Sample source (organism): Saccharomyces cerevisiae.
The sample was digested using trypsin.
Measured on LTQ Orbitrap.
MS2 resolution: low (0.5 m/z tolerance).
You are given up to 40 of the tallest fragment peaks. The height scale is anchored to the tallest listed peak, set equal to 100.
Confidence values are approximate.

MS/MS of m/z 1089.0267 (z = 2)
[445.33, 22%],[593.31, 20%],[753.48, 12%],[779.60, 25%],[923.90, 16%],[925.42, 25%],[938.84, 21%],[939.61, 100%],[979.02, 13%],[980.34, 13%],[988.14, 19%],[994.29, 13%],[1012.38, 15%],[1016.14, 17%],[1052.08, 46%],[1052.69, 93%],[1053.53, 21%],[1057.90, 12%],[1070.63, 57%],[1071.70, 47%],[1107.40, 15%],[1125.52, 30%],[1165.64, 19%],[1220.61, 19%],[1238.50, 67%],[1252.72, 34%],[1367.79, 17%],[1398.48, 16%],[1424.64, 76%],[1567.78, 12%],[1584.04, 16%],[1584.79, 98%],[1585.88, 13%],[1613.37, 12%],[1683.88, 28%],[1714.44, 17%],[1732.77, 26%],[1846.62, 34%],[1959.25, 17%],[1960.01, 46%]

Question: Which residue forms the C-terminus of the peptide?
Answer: That is lysine (K).

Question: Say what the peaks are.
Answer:
mz,ion
779.60,y7
939.61,y8 +C[+57.0215]
1052.69,y9 +I
1165.64,y10 +I
1252.72,y11 +S
1367.79,y12 +D
1424.64,y13 +G
1584.79,y14 +C[+57.0215]
1683.88,y15 +V
923.90,y16++ +Y
988.14,y17++ +Q
593.31,b5
753.48,b6 +C[+57.0215]
925.42,b8 +GD
1012.38,b9 +S
1125.52,b10 +I
1238.50,b11 +I
1398.48,b12 +C[+57.0215]
1567.78,y14-NH3
979.02,y17-H2O++
1107.40,b10-H2O
1220.61,b11-H2O
1053.53,y9 isotope
1585.88,y14 isotope

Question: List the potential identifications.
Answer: AMQYVC[+57.0215]GDSIIC[+57.0215]NTLNIAK[+6.0201]
Certainty: 99%
Other contenders: -

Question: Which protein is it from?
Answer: Structural maintenance of chromosomes protein 1 (SMC1, P32908), residues 621 to 639.

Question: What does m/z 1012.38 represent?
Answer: Peak m/z 1012.38 -> b9: the first 9 residues (AMQYVCGDS), charge 1+.

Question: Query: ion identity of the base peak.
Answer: The signal at m/z 939.61 corresponds to y8, namely the last 8 residues (CNTLNIAK), charge 1+.

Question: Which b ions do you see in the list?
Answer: b5, b6, b8, b9, b10, b11 and b12.